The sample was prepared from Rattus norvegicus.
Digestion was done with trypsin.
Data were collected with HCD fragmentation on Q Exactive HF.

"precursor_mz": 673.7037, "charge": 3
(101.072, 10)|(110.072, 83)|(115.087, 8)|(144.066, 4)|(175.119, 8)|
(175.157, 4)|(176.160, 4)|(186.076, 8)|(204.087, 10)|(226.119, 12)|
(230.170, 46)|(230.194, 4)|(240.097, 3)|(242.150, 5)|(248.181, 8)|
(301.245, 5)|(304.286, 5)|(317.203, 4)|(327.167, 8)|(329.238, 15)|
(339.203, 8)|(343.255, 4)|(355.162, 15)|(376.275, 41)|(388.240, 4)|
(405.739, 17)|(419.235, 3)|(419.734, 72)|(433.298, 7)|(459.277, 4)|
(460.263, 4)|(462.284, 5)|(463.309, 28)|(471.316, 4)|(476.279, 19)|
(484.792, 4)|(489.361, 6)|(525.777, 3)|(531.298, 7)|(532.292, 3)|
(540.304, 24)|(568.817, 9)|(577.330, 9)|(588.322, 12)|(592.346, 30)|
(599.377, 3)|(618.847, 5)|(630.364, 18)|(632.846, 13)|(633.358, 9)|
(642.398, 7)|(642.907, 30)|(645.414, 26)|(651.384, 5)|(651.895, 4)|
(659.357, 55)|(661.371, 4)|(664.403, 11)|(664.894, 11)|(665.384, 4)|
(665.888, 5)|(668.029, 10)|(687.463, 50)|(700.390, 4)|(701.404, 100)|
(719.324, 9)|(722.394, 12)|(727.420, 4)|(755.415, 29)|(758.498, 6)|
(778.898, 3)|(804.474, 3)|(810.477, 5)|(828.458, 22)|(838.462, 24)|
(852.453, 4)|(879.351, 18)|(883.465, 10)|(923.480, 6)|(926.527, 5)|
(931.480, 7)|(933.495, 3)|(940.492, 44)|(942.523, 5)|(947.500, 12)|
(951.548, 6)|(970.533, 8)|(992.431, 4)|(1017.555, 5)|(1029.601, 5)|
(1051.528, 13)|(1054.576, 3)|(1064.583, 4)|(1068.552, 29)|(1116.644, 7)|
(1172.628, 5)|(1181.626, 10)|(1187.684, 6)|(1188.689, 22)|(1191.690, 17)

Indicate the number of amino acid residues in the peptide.
Peptide length = 14 residues.

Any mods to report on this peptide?
Yes - a TMT 6/10/11-plex tag on the N-terminus and a TMT 6/10/11-plex tag on K14.

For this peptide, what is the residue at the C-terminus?
Lysine (K).

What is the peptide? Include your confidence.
{"[TMT6plex]-TEAVAHIQGQYESK[TMT6plex]": "99%"}

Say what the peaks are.
701.404 b5
110.072 imm(H)
419.734 b6 2+
230.170 whole tag
940.492 y6
376.275 y1
592.346 y3
755.415 y4
1068.552 y7
463.309 y2
838.462 b6
540.304 b8 2+
476.279 b7 2+
630.364 b4
1051.528 y7-NH3
632.846 b10 2+
883.465 y5
1181.626 y8
668.029 p-NH3 3+
101.072 imm(Q)
568.817 b9 2+
531.298 b3
951.548 b7
242.150 int. IQ
460.263 b2
778.898 b12 2+
525.777 y7-H2O 2+

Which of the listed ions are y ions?
y1, y2, y3, y4, y5, y6, y7 and y8.